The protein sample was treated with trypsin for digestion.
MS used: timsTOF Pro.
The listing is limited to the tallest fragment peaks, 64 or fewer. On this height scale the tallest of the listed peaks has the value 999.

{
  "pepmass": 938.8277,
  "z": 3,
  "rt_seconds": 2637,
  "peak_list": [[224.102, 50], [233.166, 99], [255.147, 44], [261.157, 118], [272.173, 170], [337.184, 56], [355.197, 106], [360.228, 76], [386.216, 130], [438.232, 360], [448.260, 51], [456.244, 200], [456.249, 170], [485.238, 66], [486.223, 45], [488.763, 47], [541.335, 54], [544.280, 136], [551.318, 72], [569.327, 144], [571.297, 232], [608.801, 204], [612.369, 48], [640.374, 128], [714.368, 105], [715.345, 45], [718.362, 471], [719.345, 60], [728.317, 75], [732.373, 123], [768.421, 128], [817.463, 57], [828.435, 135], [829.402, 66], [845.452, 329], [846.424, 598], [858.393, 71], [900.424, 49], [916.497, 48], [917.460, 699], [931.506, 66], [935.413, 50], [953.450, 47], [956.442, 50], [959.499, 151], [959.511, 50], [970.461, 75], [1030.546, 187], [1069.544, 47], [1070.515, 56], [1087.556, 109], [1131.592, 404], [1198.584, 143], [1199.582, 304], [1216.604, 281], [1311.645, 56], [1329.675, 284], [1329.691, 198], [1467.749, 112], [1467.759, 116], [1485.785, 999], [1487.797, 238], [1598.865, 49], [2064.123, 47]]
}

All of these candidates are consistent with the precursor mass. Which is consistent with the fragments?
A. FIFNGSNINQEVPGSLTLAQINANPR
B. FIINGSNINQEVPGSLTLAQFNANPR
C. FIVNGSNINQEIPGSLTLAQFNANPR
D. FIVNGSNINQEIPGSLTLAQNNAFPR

Selected: C, FIVNGSNINQEIPGSLTLAQFNANPR. Per candidate, the matched b and y ions number 4 for A, 11 for B, 18 for C and 16 for D.

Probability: 99%
Matched peaks: a2 = 233.166; y2-NH3 = 255.147; b2 = 261.157; y2 = 272.173; internal IPGS = 355.197; b3 = 360.228; y3 = 386.216; internal PGSLT = 456.249; internal INQE = 485.238; internal PGSLTL = 569.327; y5 = 571.297; b7-H2O = 714.368; b7-NH3 = 715.345; y6 = 718.362; b7 = 732.373; a8 = 817.463; b8-NH3 = 828.435; y7-NH3 = 829.402; b8 = 845.452; y7 = 846.424; y8-NH3 = 900.424; y8 = 917.460; a9 = 931.506; b9 = 959.499; y9 = 1030.546; b10-H2O = 1069.544; b10 = 1087.556; y10 = 1131.592; b11-H2O = 1198.584; b11-NH3 = 1199.582; b11 = 1216.604; b12 = 1329.675; y14-H2O = 1467.759; y14 = 1485.785; y15 = 1598.865